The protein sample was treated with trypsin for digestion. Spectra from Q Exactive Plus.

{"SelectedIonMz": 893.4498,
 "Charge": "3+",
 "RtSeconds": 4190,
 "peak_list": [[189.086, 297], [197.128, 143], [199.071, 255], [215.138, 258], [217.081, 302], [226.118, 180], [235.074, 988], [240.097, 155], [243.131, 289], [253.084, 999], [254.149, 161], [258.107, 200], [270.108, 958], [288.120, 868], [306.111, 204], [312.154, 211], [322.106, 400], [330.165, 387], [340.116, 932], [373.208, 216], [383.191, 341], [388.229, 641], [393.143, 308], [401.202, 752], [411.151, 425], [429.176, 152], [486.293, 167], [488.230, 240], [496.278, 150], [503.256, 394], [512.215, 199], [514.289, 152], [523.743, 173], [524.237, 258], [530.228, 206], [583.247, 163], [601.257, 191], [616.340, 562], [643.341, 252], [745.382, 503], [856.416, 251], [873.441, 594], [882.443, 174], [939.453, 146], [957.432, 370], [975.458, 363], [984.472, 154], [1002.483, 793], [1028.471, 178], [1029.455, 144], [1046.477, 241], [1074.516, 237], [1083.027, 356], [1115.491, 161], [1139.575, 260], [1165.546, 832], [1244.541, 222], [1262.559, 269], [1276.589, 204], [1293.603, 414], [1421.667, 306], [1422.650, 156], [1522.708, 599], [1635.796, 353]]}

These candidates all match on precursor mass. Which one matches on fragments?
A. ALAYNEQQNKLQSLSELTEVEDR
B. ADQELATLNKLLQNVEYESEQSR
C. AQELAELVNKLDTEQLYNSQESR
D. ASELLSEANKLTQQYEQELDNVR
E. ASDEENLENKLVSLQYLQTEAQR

D. Looking at matched b and y ions, we get 0 for A, 0 for B, 0 for C, 17 for D and 1 for E.

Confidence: 99%
Labelled peaks:
  189.09 int(SE-CO)
  197.13 int(LT-H2O)
  199.07 int(SE-H2O)
  215.14 int(LT)
  217.08 int(SE)
  240.10 int(EQ-H2O)
  258.11 int(EQ)
  270.11 b3-H2O+
  288.12 b3+
  312.15 int(SEL-H2O)
  330.17 int(SEL)
  373.21 a4+
  383.19 b4-H2O+
  388.23 y3+
  401.20 b4+
  486.29 a5+
  496.28 b5-H2O+
  503.26 y4+
  514.29 b5+
  616.34 y5+
  745.38 y6+
  856.42 y7-NH3+
  873.44 y7+
  882.44 y14++
  984.47 y8-H2O+
  1002.48 y8+
  1074.52 y18-NH3++
  1083.03 y18++
  1139.58 y19++
  1165.55 y9+
  1276.59 y10-NH3+
  1293.60 y10+
  1421.67 y11+
  1522.71 y12+
  1635.80 y13+